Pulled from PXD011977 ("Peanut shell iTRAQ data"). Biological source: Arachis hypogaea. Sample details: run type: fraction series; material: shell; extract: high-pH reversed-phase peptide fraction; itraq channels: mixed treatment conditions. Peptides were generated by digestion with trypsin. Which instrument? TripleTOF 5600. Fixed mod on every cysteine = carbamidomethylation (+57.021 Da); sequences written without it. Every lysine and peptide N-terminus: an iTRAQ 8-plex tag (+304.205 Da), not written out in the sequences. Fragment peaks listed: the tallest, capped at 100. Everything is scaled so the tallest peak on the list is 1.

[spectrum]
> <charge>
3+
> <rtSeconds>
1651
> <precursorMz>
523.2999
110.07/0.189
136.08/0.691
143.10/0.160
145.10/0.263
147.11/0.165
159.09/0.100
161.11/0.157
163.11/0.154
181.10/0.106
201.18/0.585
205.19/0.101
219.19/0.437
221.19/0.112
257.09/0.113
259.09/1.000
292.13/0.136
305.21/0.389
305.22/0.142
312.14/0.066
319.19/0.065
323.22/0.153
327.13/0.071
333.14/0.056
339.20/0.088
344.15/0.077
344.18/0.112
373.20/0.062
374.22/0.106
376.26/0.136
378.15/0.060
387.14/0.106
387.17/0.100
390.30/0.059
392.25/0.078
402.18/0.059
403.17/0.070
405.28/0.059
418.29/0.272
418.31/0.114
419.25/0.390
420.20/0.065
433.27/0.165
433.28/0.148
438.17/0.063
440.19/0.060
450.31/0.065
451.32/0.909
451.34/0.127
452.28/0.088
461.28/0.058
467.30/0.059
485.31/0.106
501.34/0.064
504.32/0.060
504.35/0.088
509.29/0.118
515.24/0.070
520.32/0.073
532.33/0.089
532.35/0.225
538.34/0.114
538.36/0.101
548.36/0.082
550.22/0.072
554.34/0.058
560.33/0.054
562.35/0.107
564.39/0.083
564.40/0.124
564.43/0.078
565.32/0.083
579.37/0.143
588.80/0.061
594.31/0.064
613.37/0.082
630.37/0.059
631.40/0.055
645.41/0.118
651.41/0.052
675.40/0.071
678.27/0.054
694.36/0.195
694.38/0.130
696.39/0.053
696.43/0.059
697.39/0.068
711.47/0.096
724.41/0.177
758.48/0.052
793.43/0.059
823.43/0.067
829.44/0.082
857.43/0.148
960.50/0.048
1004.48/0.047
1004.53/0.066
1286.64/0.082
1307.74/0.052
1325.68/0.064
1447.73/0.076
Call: IM[Oxidation]EYFIK (almost certain)
Formula: C60[13C]14H118N14[15N]2O18S
Theoretical neutral mass: 1566.8941 Da
Precursor mass error: -10.3 ppm
Share of listed intensity explained: 20%
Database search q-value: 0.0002
Order taken from the database: none
Peak labels:
* 136.08 = Y immonium
* 390.30 = a_1+
* 418.29 = b_1+
* 451.32 = y_1+
* 564.40 = y_2+
* 565.32 = b_2+
* 694.38 = b_3+
* 711.47 = y_3+
* 793.43 = b_4-CH4SO+
* 829.44 = a_4+
* 857.43 = b_4+
* 1004.53 = b_5+